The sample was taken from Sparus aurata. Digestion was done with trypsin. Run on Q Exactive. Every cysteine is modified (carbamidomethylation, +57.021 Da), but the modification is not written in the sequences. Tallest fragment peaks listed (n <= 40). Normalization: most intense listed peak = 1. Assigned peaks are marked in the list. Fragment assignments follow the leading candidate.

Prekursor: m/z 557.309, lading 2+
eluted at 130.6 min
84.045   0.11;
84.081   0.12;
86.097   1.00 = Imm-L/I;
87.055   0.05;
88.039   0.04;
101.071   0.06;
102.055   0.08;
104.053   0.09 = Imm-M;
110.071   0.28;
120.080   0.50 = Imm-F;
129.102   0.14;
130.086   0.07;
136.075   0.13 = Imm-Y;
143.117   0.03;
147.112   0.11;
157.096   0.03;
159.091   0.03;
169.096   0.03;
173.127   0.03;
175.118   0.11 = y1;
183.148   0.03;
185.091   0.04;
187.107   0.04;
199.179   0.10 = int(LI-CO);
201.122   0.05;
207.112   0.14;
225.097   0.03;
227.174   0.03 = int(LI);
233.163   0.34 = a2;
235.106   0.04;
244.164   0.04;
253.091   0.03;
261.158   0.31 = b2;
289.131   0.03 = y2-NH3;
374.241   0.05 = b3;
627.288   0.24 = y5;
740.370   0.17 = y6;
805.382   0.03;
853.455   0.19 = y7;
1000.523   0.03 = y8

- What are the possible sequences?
  1) LFLIGTYMR	0.99

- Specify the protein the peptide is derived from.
  ADP-ribosylation factor-like 9 (arl9, A0A671UW07), residues 223 to 231.